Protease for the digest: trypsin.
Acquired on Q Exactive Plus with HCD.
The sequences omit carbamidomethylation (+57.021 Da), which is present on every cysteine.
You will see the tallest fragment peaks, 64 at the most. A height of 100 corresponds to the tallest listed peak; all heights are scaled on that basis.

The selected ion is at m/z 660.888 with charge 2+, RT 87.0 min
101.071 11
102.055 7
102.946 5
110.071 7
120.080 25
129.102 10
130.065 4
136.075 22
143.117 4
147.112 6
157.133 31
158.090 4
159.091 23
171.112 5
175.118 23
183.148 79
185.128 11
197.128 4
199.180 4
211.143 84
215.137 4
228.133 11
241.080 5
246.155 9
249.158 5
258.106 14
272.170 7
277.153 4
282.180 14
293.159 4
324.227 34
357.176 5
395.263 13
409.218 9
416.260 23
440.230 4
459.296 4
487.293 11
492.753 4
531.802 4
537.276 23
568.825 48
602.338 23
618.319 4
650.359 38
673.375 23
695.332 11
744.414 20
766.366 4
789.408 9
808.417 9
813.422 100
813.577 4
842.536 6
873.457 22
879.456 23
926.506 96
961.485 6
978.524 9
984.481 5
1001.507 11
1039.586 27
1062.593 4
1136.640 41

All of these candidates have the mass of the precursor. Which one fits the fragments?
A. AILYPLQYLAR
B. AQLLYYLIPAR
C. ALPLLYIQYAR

Option C: ALPLLYIQYAR. Matched b and y ion counts: 6 for A, 2 for B and 13 for C.

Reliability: very high, 99%
Ion assignments: 101.071 [immonium Q], 136.075 [immonium Y], 157.133 [a2], 158.090 [y1-NH3], 175.118 [y1], 183.148 [internal LP-CO], 185.128 [b2], 211.143 [internal LP], 246.155 [y2], 249.158 [internal LY-CO], 277.153 [internal LY], 282.180 [b3], 324.227 [internal LPL], 395.263 [b4], 409.218 [y3], 487.293 [internal PLLY], 537.276 [y4], 568.825 [y9++], 650.359 [y5], 813.422 [y6], 926.506 [y7], 1039.586 [y8], 1136.640 [y9]